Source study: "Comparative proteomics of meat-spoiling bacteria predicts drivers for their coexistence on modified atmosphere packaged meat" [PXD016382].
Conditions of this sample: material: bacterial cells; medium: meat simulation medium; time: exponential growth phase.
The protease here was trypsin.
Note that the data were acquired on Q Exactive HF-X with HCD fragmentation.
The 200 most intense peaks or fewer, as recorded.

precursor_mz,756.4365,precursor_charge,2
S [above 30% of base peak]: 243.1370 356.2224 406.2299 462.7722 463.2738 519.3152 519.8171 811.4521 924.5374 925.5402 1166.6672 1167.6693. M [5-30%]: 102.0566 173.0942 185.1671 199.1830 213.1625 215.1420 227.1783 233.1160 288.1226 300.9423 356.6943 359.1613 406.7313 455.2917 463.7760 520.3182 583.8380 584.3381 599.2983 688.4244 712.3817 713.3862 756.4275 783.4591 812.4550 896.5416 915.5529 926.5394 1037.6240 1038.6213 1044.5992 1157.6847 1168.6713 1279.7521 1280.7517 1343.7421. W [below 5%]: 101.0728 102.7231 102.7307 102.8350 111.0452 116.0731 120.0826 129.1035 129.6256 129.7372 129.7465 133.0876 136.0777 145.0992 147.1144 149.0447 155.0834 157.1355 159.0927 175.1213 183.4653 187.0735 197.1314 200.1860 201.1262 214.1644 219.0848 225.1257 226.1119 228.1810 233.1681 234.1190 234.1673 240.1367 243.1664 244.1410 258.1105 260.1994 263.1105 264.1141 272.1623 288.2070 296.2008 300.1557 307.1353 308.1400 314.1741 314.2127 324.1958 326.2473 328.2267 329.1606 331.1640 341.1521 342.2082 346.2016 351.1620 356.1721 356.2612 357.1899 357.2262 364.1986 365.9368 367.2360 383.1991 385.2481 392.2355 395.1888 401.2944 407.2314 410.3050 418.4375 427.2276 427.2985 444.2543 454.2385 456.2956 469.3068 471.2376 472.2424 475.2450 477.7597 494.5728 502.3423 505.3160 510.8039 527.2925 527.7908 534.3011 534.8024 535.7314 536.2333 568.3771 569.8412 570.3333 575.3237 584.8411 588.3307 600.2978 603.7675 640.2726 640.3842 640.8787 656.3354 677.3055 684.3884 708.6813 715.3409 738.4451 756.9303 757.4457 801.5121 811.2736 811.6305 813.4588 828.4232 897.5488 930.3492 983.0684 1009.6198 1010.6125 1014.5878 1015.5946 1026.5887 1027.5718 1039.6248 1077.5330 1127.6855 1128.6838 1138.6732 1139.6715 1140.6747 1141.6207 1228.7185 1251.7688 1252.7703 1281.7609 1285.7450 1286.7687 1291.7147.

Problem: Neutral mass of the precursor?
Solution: Evaluating 2 × (m/z − 1.00728) gives 1510.858 Da.

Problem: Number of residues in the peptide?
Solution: 14 amino acid residues.

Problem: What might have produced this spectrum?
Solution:
1. RGDAAQLVILELVD, 99%

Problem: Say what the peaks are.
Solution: {"233.12": "y2", "346.20": "y3", "475.25": "y4", "588.33": "y5", "329.16": "b3", "471.24": "b5", "599.30": "b6", "712.38": "b7", "356.69": "b7(2+)", "811.45": "b8", "406.23": "b8(2+)", "924.54": "b9", "462.77": "b9(2+)", "1037.62": "b10", "519.32": "b10(2+)", "1166.67": "b11", "583.84": "b11(2+)", "1279.75": "b12", "640.38": "b12(2+)", "510.80": "b10-NH3(2+)", "575.32": "b11-NH3(2+)", "684.39": "a7", "783.46": "a8", "896.54": "a9", "1138.67": "a11", "185.17": "int. LV-CO", "187.07": "int. DA", "199.18": "int. IL-CO", "213.16": "int. LV", "215.14": "int. LE-CO", "225.13": "int. LE-H2O", "227.18": "int. IL", "243.14": "int. LE", "258.11": "int. DAA", "324.20": "int. ELV-H2O", "326.25": "int. LVI", "342.21": "int. ELV", "356.22": "int. ILE", "455.29": "int. VILE", "469.31": "int. ILEL", "101.07": "imm. Q", "102.06": "imm. E", "200.19": "int. IL-CO isotope", "214.16": "int. LV isotope", "228.18": "int. IL isotope", "234.12": "y2 isotope", "244.14": "int. LE isotope", "406.73": "b8(2+) isotope", "407.23": "b8(2+) 2nd isotope", "456.30": "int. VILE isotope", "463.27": "b9(2+) isotope", "463.78": "b9(2+) 2nd isotope", "519.82": "b10(2+) isotope", "520.32": "b10(2+) 2nd isotope", "584.34": "b11(2+) isotope", "584.84": "b11(2+) 2nd isotope", "600.30": "b6 isotope", "713.39": "b7 isotope", "812.46": "b8 isotope", "813.46": "b8 2nd isotope", "897.55": "a9 isotope", "925.54": "b9 isotope", "926.54": "b9 2nd isotope", "1038.62": "b10 isotope", "1039.62": "b10 2nd isotope", "1139.67": "a11 isotope", "1140.67": "a11 2nd isotope", "1167.67": "b11 isotope", "1168.67": "b11 2nd isotope", "1280.75": "b12 isotope", "1281.76": "b12 2nd isotope"}